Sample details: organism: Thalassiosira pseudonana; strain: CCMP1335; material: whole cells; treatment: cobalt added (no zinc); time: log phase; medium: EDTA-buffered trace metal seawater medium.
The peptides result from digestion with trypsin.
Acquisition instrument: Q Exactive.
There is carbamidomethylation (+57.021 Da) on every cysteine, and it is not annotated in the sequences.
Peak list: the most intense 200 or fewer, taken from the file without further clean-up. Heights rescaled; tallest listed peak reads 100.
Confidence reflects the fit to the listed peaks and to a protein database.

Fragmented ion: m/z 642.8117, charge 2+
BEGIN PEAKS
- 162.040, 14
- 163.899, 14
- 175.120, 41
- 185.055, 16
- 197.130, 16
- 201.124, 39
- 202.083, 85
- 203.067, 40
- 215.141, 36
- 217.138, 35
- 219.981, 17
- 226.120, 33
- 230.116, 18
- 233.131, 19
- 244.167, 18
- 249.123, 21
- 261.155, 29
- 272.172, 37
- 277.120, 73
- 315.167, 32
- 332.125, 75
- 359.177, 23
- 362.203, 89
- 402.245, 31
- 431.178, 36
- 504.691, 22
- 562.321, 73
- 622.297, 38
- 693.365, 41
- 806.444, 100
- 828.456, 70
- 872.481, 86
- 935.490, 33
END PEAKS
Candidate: DSFELMTVTNK
Est. probability: 0.99
Modifications: none
Chemical formula: C55H89N13O20S
Calculated monoisotopic mass: 1283.6068 Da
Precursor error: +1.6 ppm
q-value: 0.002
From protein: Uncharacterized protein (THAPSDRAFT_22583, B8C1Y6)
Protein positions: 128-138
Neutral mass: 1283.609 Da
Residues whose order the peaks leave open: D1-S2, T7-V8, N10-K11
Assigned peaks: y2 (261.155), y3 (362.203), y5 (562.321), y6 (693.365), y7 (806.444), y8 (935.490), b2 (203.067), b2-H2O (185.055), b3-H2O (332.125), int(VTN) (315.167)